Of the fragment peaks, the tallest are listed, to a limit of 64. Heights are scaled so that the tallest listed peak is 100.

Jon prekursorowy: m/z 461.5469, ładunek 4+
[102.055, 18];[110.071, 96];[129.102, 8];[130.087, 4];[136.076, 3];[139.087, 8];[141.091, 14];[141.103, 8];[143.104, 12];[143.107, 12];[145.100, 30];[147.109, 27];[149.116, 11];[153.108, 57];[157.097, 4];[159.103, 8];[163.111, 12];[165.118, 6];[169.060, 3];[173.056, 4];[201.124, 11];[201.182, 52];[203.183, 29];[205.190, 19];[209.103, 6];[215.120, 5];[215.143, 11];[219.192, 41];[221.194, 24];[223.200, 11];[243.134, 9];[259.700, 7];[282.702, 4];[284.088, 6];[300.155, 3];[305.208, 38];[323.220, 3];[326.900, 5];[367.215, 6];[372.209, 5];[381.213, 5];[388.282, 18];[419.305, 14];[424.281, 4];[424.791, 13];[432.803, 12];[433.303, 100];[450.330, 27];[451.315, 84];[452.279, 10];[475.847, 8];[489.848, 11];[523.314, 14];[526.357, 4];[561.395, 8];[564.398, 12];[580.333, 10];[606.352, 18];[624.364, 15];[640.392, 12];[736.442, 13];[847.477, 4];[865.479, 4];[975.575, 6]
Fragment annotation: 433.303 is b_1 | 451.315 is y_1 | 305.208 is tag ion | 102.055 is imm E | 424.791 is b_2-NH3++ | 736.442 is y_4 | 640.392 is b_6++ | 564.398 is y_2 | 489.848 is b_3++ | 326.900 is b_3+++ | 847.477 is y_5-H2O | 282.702 is y_2++ | 865.479 is y_5 | 300.155 is int(LEG)
Likeliest peptide: [+304.2054]-KK[+304.2054]LEGDLK[+304.2054], 50%; alternatively anything else, 50%

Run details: The sample under study is from Capra hircus. Enzyme used for proteolysis: trypsin. Instrument | Q Exactive HF.